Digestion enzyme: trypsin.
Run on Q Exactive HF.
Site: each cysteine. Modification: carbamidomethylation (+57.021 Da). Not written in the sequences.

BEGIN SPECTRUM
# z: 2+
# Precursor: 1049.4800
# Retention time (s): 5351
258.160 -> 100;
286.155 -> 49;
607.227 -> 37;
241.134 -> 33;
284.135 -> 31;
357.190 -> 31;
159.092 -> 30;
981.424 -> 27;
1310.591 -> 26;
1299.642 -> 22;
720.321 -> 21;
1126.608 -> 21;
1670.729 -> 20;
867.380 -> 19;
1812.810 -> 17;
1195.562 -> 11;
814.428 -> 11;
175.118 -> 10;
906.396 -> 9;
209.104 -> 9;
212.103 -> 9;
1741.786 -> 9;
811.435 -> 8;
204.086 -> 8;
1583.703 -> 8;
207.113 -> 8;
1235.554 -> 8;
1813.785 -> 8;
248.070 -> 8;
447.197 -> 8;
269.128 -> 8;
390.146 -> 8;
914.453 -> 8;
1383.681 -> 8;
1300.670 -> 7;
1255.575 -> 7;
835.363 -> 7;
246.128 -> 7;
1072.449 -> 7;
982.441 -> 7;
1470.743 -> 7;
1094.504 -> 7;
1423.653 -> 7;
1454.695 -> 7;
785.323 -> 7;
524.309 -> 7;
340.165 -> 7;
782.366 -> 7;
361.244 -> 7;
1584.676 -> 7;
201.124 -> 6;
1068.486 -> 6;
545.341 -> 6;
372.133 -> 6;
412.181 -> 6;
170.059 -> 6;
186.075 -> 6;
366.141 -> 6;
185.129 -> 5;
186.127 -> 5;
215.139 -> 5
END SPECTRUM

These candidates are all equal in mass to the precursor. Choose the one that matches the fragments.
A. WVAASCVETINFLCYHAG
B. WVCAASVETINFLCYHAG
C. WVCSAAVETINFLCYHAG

Option A. Matched fragment ions of the b and y series: 15 for A, 11 for B and 11 for C.

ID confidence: 99%
Peak labels: 284.135 -> y3 | 447.197 -> y4 | 607.227 -> y5 | 720.321 -> y6 | 867.380 -> y7 | 981.424 -> y8 | 1094.504 -> y9 | 1195.562 -> y10 | 1423.653 -> y12 | 1583.703 -> y13 | 1670.729 -> y14 | 1741.786 -> y15 | 1812.810 -> y16 | 286.155 -> b2 | 357.190 -> b3 | 258.160 -> a2 | 209.104 -> int HA | 215.139 -> int TI | 248.070 -> int SC | 390.146 -> int AASC | 159.092 -> immonium W